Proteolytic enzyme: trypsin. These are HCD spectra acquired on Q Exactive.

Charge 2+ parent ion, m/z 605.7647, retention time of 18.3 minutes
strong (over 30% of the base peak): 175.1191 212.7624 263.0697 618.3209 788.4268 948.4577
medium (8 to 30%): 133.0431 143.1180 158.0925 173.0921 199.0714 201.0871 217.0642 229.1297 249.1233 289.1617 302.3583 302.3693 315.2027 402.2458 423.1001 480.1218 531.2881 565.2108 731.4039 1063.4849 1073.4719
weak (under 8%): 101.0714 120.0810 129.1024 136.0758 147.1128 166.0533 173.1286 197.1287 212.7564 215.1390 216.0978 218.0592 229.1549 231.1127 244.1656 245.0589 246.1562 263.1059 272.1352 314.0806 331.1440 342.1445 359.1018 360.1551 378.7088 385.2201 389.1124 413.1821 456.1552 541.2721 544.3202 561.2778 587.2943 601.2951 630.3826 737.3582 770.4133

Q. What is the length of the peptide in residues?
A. Peptide length = 10 residues.

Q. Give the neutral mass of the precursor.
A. Take the m/z, subtract 1.00728, multiply what remains by 2, and you get 1209.515 Da.

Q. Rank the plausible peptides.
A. M[Oxidation]DC[Carbamidomethyl]GISELNR (confidence 99%)

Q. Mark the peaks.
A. 133.0431 is imm(C(cam)), 158.0925 is y1-NH3, 175.1191 is y1, 199.0714 is b2-CH4SO, 218.0592 is internal C[Carbamidomethyl]G, 245.0589 is b2-H2O, 263.0697 is b2, 272.1352 is y2-NH3, 289.1617 is y2, 331.1440 is internal C[Carbamidomethyl]GI, 359.1018 is b3-CH4SO, 385.2201 is y3-NH3, 402.2458 is y3, 423.1001 is b3, 480.1218 is b4, 531.2881 is y4, 601.2951 is y5-NH3, 618.3209 is y5, 731.4039 is y6, 770.4133 is y7-H2O, 788.4268 is y7, 948.4577 is y8, 1063.4849 is y9

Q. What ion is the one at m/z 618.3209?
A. Peak at m/z 618.3209, assigned y5: the last 5 residues (SELNR), charge 1+.

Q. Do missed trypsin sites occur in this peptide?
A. None present.

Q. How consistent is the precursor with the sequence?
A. We calculate m/z 605.7632, so the error is +2.5 ppm.

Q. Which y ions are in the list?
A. y1, y2, y3, y4, y5, y6, y7, y8 and y9.